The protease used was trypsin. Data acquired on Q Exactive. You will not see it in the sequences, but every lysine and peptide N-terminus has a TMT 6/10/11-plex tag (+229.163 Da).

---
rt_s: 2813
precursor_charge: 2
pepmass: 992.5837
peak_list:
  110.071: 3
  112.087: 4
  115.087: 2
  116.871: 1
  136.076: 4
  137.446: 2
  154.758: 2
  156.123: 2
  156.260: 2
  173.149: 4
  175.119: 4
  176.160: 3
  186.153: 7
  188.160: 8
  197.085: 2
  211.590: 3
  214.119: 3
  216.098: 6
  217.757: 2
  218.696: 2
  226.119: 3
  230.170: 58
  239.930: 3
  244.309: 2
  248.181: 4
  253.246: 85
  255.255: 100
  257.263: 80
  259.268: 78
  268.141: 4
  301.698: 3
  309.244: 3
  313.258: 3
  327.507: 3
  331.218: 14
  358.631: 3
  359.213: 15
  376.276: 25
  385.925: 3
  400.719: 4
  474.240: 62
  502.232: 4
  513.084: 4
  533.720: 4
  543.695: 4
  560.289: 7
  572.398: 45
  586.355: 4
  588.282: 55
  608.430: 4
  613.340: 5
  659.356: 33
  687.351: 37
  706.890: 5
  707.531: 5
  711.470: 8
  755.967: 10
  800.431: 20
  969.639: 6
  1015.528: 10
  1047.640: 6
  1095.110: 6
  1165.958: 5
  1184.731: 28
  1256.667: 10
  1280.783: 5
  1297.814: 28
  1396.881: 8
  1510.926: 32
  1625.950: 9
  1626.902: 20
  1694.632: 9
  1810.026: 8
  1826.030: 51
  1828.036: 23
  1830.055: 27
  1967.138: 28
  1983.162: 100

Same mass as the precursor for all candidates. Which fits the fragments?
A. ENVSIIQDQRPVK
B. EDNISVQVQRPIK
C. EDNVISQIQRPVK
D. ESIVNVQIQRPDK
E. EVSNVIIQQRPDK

Answer: C
Matched b and y ions per candidate: 7 for A, 10 for B, 17 for C, 3 for D and 4 for E.

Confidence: confident
Annotated peaks:
immonium R-NH3 112.087
tag ion 230.170
a1 331.218
b1 359.213
y1 376.276
b2 474.240
a3 560.289
y3 572.398
b3 588.282
a4 659.356
b4 687.351
b10^2 706.890
y4-NH3 711.470
y11^2 755.967
b5 800.431
y6 969.639
b7 1015.528
y8 1184.731
b9 1256.667
y9-NH3 1280.783
y9 1297.814
y10 1396.881
y11 1510.926
y12 1625.950